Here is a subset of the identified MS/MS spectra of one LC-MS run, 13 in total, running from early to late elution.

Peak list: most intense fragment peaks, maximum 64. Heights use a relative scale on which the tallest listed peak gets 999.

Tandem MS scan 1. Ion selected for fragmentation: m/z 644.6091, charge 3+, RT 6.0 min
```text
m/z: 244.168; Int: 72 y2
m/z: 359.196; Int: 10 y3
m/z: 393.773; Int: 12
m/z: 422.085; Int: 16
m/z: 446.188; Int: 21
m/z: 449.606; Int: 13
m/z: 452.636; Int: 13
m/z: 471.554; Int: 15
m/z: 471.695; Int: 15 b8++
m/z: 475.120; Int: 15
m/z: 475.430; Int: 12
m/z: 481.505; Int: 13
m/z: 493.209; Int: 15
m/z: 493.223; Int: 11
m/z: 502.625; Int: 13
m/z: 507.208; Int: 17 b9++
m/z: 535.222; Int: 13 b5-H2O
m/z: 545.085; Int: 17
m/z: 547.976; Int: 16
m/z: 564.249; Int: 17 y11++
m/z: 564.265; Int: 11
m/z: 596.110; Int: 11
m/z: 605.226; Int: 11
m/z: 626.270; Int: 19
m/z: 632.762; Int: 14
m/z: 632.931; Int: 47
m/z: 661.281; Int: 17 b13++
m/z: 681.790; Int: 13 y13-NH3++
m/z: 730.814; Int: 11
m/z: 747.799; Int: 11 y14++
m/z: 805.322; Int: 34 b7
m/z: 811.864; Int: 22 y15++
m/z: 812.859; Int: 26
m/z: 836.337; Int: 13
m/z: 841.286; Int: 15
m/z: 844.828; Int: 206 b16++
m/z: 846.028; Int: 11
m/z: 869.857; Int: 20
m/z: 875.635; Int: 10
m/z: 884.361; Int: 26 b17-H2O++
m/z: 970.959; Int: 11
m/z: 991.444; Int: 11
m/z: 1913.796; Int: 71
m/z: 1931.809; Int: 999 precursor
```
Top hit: GHDKDHDHAGGGHHDDPK
Reliability: highly likely, 90%
Alternative assignments: none
Organism: Caulobacter vibrioides

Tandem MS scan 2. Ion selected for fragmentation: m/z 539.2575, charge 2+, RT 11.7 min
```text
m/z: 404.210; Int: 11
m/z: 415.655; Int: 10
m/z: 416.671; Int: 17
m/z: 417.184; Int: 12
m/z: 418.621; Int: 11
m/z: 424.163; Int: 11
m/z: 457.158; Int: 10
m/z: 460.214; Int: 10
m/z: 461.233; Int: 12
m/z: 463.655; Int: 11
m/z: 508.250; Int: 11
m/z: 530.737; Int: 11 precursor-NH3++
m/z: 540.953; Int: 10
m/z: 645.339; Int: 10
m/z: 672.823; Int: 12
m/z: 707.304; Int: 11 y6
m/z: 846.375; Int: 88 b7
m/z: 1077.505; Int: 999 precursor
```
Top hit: RVDSWSDGR
Reliability: highly likely, 90%
Alternative assignments: none
Organism: Caulobacter vibrioides

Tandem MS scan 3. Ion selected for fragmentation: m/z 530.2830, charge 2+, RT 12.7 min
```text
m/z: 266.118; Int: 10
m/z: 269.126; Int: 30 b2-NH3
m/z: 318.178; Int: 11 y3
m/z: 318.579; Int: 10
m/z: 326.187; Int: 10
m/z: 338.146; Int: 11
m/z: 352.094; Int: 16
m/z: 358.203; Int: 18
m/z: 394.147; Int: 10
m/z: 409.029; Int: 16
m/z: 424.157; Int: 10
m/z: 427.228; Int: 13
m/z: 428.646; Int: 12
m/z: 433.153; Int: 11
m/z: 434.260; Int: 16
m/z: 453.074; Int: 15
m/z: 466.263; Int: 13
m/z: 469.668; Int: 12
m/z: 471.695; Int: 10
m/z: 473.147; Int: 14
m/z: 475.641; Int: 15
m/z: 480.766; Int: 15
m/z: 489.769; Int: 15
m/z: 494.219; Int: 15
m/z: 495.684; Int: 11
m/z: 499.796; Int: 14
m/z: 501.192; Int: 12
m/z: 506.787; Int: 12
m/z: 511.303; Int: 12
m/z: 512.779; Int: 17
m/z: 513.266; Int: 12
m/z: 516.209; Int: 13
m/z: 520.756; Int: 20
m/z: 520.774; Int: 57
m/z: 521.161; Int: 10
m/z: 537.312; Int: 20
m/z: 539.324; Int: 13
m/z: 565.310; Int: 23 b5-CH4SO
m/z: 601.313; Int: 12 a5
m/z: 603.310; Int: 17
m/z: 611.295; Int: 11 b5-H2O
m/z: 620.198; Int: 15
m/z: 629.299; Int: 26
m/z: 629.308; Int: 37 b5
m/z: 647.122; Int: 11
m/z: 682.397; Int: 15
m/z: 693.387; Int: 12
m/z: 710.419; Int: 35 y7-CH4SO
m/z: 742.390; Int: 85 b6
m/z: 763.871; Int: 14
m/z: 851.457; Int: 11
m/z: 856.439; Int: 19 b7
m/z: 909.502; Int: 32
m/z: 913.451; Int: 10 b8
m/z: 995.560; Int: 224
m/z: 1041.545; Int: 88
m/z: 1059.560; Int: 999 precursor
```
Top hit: ERPM[Oxidation]VINGK
Reliability: highly likely, 90%
Alternative assignments: none
Organism: Caulobacter vibrioides

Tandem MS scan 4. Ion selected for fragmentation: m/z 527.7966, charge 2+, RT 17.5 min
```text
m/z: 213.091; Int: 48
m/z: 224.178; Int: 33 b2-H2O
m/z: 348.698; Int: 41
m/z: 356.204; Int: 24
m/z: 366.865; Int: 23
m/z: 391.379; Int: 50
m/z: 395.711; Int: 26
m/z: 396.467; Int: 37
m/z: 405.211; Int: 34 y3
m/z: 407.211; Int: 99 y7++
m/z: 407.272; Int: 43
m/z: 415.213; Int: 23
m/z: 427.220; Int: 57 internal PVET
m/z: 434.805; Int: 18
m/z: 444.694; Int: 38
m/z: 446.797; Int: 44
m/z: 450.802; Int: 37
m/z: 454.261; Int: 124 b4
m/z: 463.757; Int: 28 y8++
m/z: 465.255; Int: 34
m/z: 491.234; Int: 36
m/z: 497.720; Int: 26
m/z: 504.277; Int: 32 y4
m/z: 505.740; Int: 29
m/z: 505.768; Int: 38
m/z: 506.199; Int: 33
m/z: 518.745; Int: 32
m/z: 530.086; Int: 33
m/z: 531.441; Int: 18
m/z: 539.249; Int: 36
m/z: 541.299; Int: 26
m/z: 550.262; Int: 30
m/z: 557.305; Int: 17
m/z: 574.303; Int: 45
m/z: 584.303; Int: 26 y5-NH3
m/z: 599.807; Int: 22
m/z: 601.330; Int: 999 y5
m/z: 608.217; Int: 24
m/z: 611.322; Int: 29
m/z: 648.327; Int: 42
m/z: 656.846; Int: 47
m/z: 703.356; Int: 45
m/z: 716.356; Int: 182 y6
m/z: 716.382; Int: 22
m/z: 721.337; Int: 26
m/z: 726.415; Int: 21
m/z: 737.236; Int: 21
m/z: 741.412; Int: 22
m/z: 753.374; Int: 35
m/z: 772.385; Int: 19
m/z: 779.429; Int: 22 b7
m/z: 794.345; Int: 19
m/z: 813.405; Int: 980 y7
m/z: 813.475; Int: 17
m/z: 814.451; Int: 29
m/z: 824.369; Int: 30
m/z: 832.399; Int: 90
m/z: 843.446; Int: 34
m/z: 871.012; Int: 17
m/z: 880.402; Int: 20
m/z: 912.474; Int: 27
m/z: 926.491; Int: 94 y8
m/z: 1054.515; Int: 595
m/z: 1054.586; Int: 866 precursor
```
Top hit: KLPDPVETR
Reliability: almost certain, 99%
Alternative assignments: none
Organism: Caulobacter vibrioides

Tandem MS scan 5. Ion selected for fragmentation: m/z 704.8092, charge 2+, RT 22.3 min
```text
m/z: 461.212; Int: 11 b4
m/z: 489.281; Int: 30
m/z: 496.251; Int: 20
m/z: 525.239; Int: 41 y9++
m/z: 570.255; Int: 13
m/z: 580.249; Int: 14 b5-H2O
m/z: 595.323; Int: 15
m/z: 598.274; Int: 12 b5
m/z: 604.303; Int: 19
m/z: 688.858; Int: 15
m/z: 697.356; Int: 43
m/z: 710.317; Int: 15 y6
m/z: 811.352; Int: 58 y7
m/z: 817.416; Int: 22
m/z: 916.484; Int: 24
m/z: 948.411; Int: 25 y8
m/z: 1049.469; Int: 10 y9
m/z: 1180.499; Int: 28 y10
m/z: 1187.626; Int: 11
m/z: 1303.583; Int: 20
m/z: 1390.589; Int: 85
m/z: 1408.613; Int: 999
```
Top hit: DLMTHTSGFEDR
Reliability: highly likely, 90%
Alternative assignments: none
Organism: Caulobacter vibrioides

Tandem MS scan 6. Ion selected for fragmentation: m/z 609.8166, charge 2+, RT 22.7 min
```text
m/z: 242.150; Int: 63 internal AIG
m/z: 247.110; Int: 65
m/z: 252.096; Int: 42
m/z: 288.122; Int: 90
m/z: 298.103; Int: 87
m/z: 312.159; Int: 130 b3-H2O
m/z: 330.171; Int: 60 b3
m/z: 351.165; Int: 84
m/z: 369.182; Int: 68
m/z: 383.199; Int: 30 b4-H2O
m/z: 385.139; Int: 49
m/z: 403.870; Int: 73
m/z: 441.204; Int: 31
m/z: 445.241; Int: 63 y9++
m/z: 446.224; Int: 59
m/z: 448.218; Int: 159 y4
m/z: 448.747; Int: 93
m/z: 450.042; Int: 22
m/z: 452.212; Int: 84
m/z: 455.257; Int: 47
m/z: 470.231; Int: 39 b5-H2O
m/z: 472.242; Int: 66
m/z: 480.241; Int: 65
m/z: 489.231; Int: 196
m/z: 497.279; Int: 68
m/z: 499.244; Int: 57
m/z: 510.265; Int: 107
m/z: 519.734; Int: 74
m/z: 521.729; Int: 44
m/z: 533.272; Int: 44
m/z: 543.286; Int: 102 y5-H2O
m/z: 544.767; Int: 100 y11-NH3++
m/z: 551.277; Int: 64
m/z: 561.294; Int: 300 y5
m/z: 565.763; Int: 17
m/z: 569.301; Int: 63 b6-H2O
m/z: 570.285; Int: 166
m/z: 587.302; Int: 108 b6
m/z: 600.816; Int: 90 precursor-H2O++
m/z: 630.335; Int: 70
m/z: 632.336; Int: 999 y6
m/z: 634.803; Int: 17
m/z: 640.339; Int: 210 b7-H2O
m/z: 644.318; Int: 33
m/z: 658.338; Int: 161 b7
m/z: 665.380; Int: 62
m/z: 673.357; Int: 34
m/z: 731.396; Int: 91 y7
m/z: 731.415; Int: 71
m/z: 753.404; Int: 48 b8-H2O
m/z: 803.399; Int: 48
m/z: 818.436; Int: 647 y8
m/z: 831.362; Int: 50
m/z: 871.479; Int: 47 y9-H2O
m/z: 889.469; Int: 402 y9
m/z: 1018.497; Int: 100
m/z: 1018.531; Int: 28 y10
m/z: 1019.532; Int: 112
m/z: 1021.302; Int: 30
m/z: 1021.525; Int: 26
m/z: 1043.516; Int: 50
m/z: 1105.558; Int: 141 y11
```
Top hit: LSEASVAIGTDR
Reliability: almost certain, 99%
Alternative assignments: none
Organism: Caulobacter vibrioides

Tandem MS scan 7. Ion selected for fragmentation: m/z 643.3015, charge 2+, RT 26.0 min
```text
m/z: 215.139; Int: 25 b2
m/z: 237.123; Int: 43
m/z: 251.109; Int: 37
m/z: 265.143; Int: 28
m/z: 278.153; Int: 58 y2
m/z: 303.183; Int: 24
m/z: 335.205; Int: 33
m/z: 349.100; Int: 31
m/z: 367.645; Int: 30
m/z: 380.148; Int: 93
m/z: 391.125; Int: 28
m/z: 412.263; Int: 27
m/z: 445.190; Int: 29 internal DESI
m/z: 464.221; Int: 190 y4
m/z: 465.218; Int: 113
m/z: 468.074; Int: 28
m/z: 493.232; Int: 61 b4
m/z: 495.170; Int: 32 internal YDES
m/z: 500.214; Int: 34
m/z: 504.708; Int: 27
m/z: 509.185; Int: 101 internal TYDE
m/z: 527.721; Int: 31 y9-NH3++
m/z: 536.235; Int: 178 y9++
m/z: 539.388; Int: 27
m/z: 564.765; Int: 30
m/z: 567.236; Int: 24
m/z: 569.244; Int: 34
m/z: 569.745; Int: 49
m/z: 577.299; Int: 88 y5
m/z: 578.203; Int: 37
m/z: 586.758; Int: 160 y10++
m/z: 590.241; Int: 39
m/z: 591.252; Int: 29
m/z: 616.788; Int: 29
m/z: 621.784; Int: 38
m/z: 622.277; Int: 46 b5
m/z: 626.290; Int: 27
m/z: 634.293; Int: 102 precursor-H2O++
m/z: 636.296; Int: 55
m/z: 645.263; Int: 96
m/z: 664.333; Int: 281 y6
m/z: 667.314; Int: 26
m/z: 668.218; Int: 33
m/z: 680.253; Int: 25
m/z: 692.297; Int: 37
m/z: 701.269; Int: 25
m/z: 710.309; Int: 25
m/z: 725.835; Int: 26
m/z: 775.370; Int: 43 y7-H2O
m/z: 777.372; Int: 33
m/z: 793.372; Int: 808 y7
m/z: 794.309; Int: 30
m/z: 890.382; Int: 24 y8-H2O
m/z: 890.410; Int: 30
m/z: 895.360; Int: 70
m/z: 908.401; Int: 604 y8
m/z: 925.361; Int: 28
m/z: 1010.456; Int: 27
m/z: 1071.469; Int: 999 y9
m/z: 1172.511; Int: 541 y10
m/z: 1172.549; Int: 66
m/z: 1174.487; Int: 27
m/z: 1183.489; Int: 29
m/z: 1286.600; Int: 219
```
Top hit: ITYDESIGEMK
Reliability: almost certain, 99%
Alternative assignments: none
Organism: Caulobacter vibrioides

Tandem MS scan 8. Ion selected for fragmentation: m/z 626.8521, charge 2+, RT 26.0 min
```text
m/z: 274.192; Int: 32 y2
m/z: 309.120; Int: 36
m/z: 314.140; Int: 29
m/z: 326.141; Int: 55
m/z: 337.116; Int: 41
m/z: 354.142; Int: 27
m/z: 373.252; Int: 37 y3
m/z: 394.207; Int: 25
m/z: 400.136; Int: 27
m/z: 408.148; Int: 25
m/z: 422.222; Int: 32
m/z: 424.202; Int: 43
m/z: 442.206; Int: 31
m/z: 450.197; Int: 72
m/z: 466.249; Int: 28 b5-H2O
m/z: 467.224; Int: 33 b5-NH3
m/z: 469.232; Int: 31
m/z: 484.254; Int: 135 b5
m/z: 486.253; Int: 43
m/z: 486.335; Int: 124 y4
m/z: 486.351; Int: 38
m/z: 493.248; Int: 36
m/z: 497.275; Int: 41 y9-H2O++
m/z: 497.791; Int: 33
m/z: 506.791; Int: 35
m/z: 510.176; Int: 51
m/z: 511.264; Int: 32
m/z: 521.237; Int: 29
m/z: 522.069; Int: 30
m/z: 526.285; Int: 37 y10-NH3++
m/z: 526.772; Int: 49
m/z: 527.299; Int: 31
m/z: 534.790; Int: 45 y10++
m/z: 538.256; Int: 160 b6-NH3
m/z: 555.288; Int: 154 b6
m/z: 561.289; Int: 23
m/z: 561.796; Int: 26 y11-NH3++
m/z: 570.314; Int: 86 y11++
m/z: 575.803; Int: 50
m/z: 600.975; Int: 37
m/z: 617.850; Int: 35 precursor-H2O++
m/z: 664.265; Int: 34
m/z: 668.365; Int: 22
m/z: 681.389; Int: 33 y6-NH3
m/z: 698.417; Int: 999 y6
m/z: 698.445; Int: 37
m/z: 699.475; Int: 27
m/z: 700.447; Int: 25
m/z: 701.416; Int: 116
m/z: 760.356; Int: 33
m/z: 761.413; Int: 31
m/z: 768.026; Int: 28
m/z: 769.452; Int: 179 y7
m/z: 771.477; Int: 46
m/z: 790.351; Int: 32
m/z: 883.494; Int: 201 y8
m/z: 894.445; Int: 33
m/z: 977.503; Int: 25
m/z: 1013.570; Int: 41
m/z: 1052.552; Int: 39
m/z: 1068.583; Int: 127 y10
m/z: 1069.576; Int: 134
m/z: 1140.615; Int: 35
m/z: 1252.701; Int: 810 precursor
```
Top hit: IAGQNAPDLVVR
Reliability: almost certain, 99%
Alternative assignments: none
Organism: Caulobacter vibrioides

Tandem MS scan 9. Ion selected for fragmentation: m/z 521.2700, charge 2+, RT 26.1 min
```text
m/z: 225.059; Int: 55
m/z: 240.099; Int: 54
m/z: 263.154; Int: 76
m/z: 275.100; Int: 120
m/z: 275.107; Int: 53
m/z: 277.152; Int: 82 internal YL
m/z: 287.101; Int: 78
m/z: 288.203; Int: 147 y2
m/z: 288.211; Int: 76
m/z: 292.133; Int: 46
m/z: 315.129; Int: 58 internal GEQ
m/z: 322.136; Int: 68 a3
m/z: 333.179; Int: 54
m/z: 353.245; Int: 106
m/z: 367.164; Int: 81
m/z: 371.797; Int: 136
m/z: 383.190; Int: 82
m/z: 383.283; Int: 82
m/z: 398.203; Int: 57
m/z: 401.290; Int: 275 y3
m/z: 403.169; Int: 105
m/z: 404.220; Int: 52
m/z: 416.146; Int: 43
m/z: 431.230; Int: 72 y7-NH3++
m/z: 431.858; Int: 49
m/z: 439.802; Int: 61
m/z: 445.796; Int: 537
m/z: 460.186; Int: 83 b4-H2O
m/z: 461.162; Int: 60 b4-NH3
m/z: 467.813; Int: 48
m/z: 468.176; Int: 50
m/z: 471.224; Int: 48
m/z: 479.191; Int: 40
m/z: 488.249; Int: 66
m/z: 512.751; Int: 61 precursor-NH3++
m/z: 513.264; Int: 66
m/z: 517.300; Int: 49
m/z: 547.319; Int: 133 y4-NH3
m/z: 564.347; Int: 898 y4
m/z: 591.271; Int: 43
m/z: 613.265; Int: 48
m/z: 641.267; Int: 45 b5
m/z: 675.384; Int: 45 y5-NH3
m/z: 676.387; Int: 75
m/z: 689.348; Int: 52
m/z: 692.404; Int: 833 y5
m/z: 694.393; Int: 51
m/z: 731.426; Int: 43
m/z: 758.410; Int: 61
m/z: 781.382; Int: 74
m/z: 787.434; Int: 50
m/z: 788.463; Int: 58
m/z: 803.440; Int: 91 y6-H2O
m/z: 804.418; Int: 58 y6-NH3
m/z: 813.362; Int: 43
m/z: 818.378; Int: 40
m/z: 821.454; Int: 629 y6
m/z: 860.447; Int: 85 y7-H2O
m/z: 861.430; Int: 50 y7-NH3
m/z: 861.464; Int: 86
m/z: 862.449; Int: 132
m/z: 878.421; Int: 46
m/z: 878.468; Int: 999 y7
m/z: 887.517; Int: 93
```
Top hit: YGEQYLIR
Reliability: almost certain, 99%
Alternative assignments: none
Organism: Caulobacter vibrioides

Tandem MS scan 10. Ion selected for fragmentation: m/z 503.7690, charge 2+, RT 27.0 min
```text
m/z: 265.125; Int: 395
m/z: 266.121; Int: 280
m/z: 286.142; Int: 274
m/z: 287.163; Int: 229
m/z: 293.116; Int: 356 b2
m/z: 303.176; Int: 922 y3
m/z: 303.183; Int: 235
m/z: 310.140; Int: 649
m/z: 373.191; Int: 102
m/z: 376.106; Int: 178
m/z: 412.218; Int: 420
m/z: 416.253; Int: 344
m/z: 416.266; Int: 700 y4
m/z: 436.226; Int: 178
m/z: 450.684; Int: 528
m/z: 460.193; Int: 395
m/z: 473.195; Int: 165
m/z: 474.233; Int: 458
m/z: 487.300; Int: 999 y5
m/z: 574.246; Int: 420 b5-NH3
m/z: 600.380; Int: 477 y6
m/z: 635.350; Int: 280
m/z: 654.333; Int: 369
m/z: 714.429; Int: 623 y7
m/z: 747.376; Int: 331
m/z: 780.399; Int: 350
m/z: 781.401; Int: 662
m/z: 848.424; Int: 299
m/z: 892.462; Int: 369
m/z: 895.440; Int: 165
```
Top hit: EYNLALGAR
Reliability: almost certain, 99%
Alternative assignments: none
Organism: Caulobacter vibrioides

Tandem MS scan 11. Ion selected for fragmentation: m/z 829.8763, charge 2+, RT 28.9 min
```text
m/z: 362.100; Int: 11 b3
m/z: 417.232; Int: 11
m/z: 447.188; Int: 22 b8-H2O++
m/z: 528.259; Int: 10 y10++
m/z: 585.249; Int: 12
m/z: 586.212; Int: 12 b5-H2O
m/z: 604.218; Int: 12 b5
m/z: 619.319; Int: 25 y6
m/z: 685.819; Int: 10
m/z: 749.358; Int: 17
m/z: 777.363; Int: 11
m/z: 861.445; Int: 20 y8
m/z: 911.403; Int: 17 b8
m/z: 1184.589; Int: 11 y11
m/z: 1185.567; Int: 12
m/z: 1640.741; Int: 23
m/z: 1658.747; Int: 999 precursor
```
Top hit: MDDIEGHLEMAGVNK
Reliability: highly likely, 90%
Alternative assignments: none
Organism: Caulobacter vibrioides

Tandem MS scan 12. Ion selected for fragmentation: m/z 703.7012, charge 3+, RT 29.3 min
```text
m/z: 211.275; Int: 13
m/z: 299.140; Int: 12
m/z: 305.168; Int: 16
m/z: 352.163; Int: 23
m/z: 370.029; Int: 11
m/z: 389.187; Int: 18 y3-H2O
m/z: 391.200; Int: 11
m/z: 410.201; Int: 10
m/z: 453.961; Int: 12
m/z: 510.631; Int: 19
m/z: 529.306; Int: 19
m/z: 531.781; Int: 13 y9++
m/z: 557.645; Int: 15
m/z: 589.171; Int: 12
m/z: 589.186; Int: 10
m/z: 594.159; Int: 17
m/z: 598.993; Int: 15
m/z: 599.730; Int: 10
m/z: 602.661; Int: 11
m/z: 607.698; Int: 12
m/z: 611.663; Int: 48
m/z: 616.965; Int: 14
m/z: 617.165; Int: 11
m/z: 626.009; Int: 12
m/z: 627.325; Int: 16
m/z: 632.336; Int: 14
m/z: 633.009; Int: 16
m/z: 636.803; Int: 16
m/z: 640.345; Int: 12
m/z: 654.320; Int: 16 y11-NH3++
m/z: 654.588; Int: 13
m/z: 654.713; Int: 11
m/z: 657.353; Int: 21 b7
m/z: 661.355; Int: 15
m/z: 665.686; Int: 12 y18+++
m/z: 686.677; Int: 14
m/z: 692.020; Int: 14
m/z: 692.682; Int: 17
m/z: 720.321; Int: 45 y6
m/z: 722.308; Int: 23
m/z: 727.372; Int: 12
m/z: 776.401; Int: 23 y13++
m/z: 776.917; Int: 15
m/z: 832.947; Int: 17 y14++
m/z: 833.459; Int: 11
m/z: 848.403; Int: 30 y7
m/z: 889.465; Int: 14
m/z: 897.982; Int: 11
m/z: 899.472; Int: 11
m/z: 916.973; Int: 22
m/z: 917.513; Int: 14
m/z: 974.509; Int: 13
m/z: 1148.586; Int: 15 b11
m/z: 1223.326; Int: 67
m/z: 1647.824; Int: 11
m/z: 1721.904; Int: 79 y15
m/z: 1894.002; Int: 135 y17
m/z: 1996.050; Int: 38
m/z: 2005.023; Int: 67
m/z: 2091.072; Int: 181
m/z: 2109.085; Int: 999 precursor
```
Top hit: NTTAGIVKFDTIKPSEEMK
Reliability: almost certain, 99%
Alternative assignments: none
Organism: Caulobacter vibrioides

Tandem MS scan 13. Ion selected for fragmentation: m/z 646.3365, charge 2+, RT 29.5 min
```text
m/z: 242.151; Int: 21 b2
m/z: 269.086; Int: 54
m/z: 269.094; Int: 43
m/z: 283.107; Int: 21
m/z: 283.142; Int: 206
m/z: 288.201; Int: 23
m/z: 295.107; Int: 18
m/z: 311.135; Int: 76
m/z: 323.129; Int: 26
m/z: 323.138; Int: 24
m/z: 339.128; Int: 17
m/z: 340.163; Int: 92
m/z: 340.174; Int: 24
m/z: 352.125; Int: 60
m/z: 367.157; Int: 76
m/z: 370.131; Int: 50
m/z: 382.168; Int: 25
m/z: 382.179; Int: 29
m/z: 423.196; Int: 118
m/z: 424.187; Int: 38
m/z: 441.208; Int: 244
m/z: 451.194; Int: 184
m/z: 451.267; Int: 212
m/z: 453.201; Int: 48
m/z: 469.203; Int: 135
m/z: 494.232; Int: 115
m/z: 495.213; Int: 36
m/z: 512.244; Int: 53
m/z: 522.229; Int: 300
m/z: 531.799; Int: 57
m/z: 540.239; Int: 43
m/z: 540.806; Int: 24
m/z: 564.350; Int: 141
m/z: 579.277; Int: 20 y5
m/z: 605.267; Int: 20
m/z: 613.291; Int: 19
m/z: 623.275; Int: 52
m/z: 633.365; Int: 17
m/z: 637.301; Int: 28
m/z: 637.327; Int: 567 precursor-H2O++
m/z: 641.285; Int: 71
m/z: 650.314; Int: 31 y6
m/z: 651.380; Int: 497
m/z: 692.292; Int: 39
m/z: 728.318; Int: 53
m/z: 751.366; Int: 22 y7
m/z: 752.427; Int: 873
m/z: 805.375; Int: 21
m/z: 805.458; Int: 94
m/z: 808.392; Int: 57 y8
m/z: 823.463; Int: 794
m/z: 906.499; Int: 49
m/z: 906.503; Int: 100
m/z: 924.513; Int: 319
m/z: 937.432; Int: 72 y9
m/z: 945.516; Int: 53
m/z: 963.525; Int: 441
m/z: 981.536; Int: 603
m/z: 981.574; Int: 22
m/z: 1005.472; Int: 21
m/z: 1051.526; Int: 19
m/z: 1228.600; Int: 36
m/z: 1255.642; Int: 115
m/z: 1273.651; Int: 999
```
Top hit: QLIEGTAAEFGR
Reliability: highly likely, 90%
Alternative assignments: none
Organism: Caulobacter vibrioides

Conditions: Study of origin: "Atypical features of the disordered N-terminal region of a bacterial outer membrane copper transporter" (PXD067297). Taxon: Caulobacter vibrioides NA1000. Sample conditions: strain: NA1000; medium: PYE. Enzyme: trypsin. Acquisition instrument: timsTOF Pro.